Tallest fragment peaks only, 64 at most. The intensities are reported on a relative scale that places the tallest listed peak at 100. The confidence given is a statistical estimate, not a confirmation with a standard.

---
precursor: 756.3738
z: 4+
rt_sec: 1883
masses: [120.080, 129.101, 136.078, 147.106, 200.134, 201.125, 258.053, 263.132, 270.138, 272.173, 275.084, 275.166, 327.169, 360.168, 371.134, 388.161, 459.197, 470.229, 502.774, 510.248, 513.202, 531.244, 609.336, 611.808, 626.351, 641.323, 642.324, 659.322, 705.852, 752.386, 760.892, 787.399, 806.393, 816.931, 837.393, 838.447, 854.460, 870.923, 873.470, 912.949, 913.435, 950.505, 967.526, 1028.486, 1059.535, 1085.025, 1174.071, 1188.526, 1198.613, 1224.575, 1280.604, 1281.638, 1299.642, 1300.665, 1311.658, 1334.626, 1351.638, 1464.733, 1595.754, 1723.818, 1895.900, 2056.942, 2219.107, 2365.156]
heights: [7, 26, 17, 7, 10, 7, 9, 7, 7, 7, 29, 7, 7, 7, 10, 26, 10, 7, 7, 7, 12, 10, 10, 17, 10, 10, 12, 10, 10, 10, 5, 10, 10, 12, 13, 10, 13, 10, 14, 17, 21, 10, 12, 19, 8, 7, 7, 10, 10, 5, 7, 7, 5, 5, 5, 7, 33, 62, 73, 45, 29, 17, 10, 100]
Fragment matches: y8++ at 502.774, y10++ +SM at 611.808, y11 +E at 1351.638, y12 +L at 1464.733, y13 +M at 1595.754, y14 +Q at 1723.818, y15++ +T at 912.949, y16 +A at 1895.900, y17++ +C[+57.0215] at 1028.486, y18++ +I at 1085.025, y20 +PV at 2365.156, b2 +C[+57.0215]N at 275.084, b3 +L at 388.161, b4 +A at 459.197, b8 at 854.460, b9 +I at 967.526, b11 +C[+57.0215]A at 1198.613, b12 +T at 1299.642, y5-NH3 at 609.336, y11-NH3 at 1334.626, y20-H2O++ at 1174.071, b2-NH3 at 258.053, b3-NH3 at 371.134, b9-NH3 at 950.505, b12-H2O at 1281.638, b12-H2O++ at 641.323, b13-NH3++ at 705.852, a3 at 360.168, imm(Y) at 136.078
Assignment: C[+57.0215]NLAAKPVIC[+57.0215]ATQMLESMTYNPRPTR
Estimated confidence: secure
Modifications: carbamidomethylation on C1 and carbamidomethylation on C10; Precursor error: +0.1 ppm; Share of listed intensity explained: 64%; Cleavages seen: 14 of 25; Measured neutral mass: 3021.466 Da

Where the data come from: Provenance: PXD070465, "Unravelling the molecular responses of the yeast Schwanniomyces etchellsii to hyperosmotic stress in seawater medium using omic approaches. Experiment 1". Recorded for this sample: organism: Schwanniomyces etchellsii; strain: CECT 11406; material: yeast cells. Protease for the digest: trypsin. Recorded on TripleTOF 6600+.